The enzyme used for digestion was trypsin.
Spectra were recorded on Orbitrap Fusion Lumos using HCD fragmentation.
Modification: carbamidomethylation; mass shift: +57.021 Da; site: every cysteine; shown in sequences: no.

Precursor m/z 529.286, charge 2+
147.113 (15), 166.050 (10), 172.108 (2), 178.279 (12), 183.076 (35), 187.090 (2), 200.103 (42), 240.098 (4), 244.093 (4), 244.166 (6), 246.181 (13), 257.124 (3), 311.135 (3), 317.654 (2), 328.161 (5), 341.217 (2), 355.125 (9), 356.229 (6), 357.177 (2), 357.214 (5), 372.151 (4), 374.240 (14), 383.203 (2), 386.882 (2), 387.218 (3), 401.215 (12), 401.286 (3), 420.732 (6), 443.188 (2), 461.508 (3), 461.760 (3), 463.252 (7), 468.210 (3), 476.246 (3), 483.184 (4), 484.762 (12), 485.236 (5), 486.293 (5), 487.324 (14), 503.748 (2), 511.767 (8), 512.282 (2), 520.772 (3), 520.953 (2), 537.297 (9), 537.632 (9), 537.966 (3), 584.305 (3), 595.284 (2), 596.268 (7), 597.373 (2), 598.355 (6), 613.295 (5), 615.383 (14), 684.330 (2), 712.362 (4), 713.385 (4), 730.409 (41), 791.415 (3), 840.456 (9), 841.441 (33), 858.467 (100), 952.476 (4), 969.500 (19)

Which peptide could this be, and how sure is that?
AQQDQLQVK (secure, 99%)

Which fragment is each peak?
147.113: y1 | 246.181: y2 | 374.240: y3 | 487.324: y4 | 244.166: y4²⁺ | 615.383: y5 | 730.409: y6 | 858.467: y7 | 200.103: b2 | 328.161: b3 | 443.188: b4 | 684.330: b6 | 356.229: y3-H2O | 357.214: y3-NH3 | 598.355: y5-NH3 | 713.385: y6-NH3 | 840.456: y7-H2O | 841.441: y7-NH3 | 420.732: y7-H2O²⁺ | 969.500: y8-NH3 | 484.762: y8-H2O²⁺ | 183.076: b2-NH3 | 311.135: b3-NH3 | 172.108: a2 | 520.772: precursor-NH3²⁺ | 244.093: int QD | 257.124: int QQ | 341.217: int LQV | 357.177: int DQL | 372.151: int QQD | 485.236: int QDQL

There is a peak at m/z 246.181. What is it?
m/z 246.181 is due to y2, that is, the last 2 residues (VK), charge 1+.

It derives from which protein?
ERI1 exoribonuclease 2 (ERI2, A8K979, Homo sapiens), residues 306 to 314.

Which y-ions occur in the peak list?
y1, y2, y3, y4, y5, y6 and y7.

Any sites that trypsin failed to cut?
None were missed.